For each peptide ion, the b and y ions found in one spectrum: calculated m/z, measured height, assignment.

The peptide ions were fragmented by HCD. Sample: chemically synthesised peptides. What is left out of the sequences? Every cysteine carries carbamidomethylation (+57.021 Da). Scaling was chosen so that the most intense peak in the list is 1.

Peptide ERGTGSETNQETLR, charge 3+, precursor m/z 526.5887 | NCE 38
<pre>
175.119 = 0.698 [y_1]
195.129 = 0.012 [y_3^2+]
286.151 = 0.120 [b_2]
288.203 = 0.331 [y_2]
294.640 = 0.017 [b_6^2+]
323.680 = 0.012 [y_5^2+]
343.172 = 0.032 [b_3]
359.162 = 0.037 [b_7^2+]
380.701 = 0.012 [y_6^2+]
389.251 = 1.000 [y_3]
409.686 = 0.037 [b_8^2+]
444.220 = 0.119 [b_4]
466.707 = 0.028 [b_9^2+]
501.242 = 0.426 [b_5]
518.293 = 0.876 [y_4]
530.736 = 0.027 [b_10^2+]
588.274 = 0.547 [b_6]
595.258 = 0.005 [b_11^2+]
646.352 = 0.598 [y_5]
717.316 = 0.693 [b_7]
760.395 = 0.390 [y_6]
818.364 = 0.127 [b_8]
861.442 = 0.128 [y_7]
932.407 = 0.081 [b_9]
990.485 = 0.008 [y_8]
1060.465 = 0.008 [b_10]
</pre>

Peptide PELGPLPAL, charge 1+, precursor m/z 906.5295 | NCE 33
<pre>
203.139 = 0.025 [y_2]
227.103 = 0.323 [b_2]
300.192 = 1.000 [y_3]
340.187 = 0.279 [b_3]
397.208 = 0.233 [b_4]
413.276 = 0.038 [y_4]
494.261 = 0.191 [b_5]
510.329 = 0.071 [y_5]
567.350 = 0.056 [y_6]
607.345 = 0.340 [b_6]
680.434 = 0.061 [y_7]
704.398 = 0.043 [b_7]
775.435 = 0.072 [b_8]
809.477 = 0.005 [y_8]
</pre>

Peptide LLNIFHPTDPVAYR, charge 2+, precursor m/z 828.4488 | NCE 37
<pre>
175.119 = 0.097 [y_1]
227.175 = 0.137 [b_2]
338.182 = 0.021 [y_2]
341.218 = 0.358 [b_3]
409.219 = 0.016 [y_3]
454.302 = 0.049 [b_4]
459.738 = 0.016 [y_8^2+]
508.288 = 0.005 [y_4]
528.267 = 0.030 [y_9^2+]
601.371 = 0.016 [b_5]
605.341 = 1.000 [y_5]
658.343 = 0.005 [y_11^2+]
715.365 = 0.006 [y_12^2+]
720.367 = 0.024 [y_6]
738.430 = 0.035 [b_6]
821.415 = 0.026 [y_7]
918.468 = 0.424 [y_8]
1051.557 = 0.015 [b_9]
1055.527 = 0.118 [y_9]
1202.595 = 0.087 [y_10]
1315.679 = 0.009 [y_11]
1429.722 = 0.009 [y_12]
</pre>